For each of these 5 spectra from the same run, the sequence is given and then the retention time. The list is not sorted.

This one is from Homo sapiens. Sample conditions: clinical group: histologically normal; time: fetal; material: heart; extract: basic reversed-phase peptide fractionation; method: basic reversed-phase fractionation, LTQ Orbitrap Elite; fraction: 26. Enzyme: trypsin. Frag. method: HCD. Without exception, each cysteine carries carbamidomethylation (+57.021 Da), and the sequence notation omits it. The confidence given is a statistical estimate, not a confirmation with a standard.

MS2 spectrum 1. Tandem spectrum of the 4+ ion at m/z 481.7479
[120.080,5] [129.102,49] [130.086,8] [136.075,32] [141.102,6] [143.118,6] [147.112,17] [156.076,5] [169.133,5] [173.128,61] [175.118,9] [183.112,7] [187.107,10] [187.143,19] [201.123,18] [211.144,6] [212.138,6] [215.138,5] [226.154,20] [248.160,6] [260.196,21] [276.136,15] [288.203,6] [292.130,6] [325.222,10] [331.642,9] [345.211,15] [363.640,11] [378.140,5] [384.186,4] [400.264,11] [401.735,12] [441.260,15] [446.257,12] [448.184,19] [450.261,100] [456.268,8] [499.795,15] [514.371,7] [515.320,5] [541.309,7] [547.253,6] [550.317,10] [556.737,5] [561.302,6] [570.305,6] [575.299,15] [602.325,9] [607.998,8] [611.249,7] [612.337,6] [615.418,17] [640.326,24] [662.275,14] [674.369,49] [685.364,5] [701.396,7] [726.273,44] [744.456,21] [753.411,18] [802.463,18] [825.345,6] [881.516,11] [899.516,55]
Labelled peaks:
  147.112 y1
  260.196 y2
  446.257 y4
  575.299 y5
  674.369 y6
  802.463 y7
  401.735 y7²⁺
  899.516 y8
  450.261 y8²⁺
  499.795 y9²⁺
  550.317 y10²⁺
  276.136 b2
  448.184 b4
  611.249 b5
  726.273 b6
  363.640 b6²⁺
  825.345 b7
  129.102 y1-H2O
  130.086 y1-NH3
  441.260 y8-H2O²⁺
  541.309 y10-H2O²⁺
  212.138 b2-CH4SO
  384.186 b4-CH4SO
  662.275 b6-CH4SO
  173.128 VT-CO internal
  183.112 VT-H2O internal
  201.123 VT internal
  226.154 PK internal
  325.222 VPK internal
  640.326 PKVEGE internal
  136.075 immonium Y
Peptide call: M[Oxidation]KGDYDVTVPKVEGEIK (confidence 0.99)
Probably mixed in: TLREQGVEEHETLLLR [z=4] - y1 175.118, b2 215.138, y2 288.203, y4 514.371, y5 615.418, b6 685.364, y6 744.456, y7 881.516
Recorded at 31.2 min

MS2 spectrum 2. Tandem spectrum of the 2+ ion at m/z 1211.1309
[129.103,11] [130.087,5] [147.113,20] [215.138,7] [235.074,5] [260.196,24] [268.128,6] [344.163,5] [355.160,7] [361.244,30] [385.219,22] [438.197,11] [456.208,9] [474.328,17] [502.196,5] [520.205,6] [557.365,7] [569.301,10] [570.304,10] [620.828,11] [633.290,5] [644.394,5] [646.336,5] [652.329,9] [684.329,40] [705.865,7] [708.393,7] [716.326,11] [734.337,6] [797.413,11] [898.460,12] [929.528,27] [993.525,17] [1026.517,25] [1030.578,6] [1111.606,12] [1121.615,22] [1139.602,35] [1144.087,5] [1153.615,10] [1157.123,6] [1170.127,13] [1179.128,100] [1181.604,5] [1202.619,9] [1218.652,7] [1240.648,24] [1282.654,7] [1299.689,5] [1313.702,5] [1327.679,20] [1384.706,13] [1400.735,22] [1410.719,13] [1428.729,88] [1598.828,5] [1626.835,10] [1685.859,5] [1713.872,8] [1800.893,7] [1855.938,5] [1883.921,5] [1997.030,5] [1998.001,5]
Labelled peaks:
  147.113 y1
  260.196 y2
  361.244 y3
  474.328 y4
  708.393 y6
  993.525 y9
  1181.604 y11
  1282.654 y12
  1153.615 y21²⁺
  385.219 b3
  569.301 b5
  684.329 b6
  797.413 b7
  898.460 b8
  1026.517 b9
  1139.602 b10
  1240.648 b11
  620.828 b11²⁺
  1327.679 b12
  1428.729 b13
  1626.835 b15
  1713.872 b16
  1800.893 b17
  129.103 y1-H2O
  130.087 y1-NH3
  557.365 y5-CH4SO
  644.394 y6-CH4SO
  929.528 y9-CH4SO
  1030.578 y10-CH4SO
  1218.652 y12-CH4SO
  1121.615 y21-CH4SO²⁺
  1410.719 b13-H2O
  705.865 b13-H2O²⁺
  1883.921 b18-CH4SO
  1111.606 a10
  1299.689 a12
  1400.735 a13
  1598.828 a15
  1685.859 a16
  1179.128 parent-CH4SO²⁺
  1202.619 parent-NH3²⁺
  215.138 IT internal
  235.074 SM[Oxidation] internal
  520.205 PTSSM[Oxidation] internal
  633.290 PTSSM[Oxidation]L internal
Peptide call: DIRPSDITQITSTPTSSM[Oxidation]LTIK (confidence 0.99)
Recorded at 45.6 min

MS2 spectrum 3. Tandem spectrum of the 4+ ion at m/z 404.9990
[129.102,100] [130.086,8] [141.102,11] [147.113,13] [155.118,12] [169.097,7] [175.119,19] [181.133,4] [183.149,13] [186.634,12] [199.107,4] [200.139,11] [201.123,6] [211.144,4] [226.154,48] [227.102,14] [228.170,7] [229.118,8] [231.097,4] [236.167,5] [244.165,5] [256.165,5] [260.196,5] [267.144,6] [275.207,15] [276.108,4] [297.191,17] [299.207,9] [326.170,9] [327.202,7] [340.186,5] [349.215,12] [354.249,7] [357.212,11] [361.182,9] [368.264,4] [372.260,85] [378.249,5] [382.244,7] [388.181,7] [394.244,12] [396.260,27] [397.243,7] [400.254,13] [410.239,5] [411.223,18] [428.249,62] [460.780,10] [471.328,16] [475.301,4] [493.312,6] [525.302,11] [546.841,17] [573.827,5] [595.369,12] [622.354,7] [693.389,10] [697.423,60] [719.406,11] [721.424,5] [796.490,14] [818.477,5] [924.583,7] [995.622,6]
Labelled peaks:
  147.113 y1
  275.207 y2
  372.260 y3
  186.634 y3²⁺
  471.328 y4
  236.167 y4²⁺
  697.423 y6
  349.215 y6²⁺
  796.490 y7
  924.583 y8
  995.622 y9
  546.841 y10²⁺
  595.369 y11²⁺
  397.243 y11³⁺
  228.170 b2
  357.212 b3
  428.249 b4
  525.302 b5
  622.354 b6
  693.389 b7
  460.780 b9²⁺
  573.827 b11²⁺
  129.102 y1-H2O
  130.086 y1-NH3
  354.249 y3-H2O
  211.144 b2-NH3
  340.186 b3-NH3
  410.239 b4-H2O
  411.223 b4-NH3
  400.254 a4
  141.102 AP-CO internal
  169.097 AP internal
  199.107 PE-CO internal
  200.139 AK internal
  201.123 VE-CO internal
  226.154 PK internal
  227.102 PE internal
  229.118 VE internal
  297.191 PAK internal
  299.207 AKV internal
  326.170 VPE internal
  394.244 PPAK internal
  396.260 PAKV internal
  493.312 PPAKV internal
Peptide call: KVEAPPAKVPEVPKK (confidence 0.99)
Recorded at 23.8 min

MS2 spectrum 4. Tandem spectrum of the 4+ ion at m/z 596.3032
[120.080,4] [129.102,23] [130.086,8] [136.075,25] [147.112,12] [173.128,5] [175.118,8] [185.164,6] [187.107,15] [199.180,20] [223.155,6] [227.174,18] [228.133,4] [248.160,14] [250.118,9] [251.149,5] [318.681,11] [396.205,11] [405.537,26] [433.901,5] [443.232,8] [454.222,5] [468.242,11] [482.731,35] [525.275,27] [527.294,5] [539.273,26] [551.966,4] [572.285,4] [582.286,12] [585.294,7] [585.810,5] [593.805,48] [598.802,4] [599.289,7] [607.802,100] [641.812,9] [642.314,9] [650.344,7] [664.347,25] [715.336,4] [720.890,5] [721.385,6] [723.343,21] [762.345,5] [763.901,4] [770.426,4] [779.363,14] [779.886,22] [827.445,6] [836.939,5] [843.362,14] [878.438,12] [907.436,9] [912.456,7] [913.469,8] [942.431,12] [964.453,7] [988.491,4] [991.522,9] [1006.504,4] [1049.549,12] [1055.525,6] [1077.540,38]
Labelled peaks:
  147.112 y1
  248.160 y2
  468.242 y4
  582.286 y5
  843.362 y7
  942.431 y8
  1055.525 y9
  527.294 b5
  664.347 b6
  907.436 b8
  454.222 b8²⁺
  964.453 b9
  482.731 b9²⁺
  1077.540 b10
  539.273 b10²⁺
  607.802 b11²⁺
  405.537 b11³⁺
  443.232 b12³⁺
  720.890 b13²⁺
  770.426 b14²⁺
  827.445 b15²⁺
  551.966 b15³⁺
  129.102 y1-H2O
  130.086 y1-NH3
  779.363 y7-CH4SO
  878.438 y8-CH4SO
  991.522 y9-CH4SO
  598.802 b11-H2O²⁺
  599.289 b11-NH3²⁺
  1049.549 a10
  199.180 IL-CO internal
  223.155 IH-CO internal
  227.174 IL internal
  251.149 IH internal
  136.075 immonium Y
  721.385 b13²⁺ isotope
Peptide call: AADRIHQDGIHILVNM[Oxidation]NGYTK (confidence 0.99)
Recorded at 30.4 min

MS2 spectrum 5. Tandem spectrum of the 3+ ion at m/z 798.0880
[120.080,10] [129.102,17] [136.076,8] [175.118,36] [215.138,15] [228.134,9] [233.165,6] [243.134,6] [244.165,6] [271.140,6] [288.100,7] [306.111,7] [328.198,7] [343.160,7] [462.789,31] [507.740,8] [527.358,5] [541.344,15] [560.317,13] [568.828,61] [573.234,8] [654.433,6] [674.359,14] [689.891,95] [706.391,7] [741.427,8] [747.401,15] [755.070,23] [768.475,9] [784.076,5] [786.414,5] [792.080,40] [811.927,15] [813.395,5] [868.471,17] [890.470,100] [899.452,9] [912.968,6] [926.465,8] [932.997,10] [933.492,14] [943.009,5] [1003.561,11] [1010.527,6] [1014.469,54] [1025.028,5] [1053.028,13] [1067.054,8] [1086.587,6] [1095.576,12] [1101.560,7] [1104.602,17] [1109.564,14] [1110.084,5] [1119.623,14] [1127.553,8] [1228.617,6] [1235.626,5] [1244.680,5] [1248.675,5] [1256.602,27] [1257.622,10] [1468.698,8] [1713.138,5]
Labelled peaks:
  175.118 y1
  541.344 y5
  654.433 y6
  768.475 y7
  462.789 y8²⁺
  568.828 y10²⁺
  689.891 y12²⁺
  747.401 y13²⁺
  811.927 y14²⁺
  868.471 y15²⁺
  932.997 y16²⁺
  674.359 y17³⁺
  755.070 y19³⁺
  243.134 b2
  899.452 b7
  1014.469 b8
  507.740 b8²⁺
  1127.553 b9
  1256.602 b10
  1468.698 b12
  926.465 b15²⁺
  1053.028 b18²⁺
  1109.564 b19²⁺
  328.198 y3-NH3
  1119.623 y10-NH3
  560.317 y10-NH3²⁺
  1248.675 y11-NH3
  1067.054 y18-NH3²⁺
  215.138 a2
  792.080 parent-H2O³⁺
  228.134 NL internal
  933.492 y16²⁺ isotope
Peptide call: ELERELEDIEPDRNLPVGLR (confidence 0.99)
Recorded at 46.1 min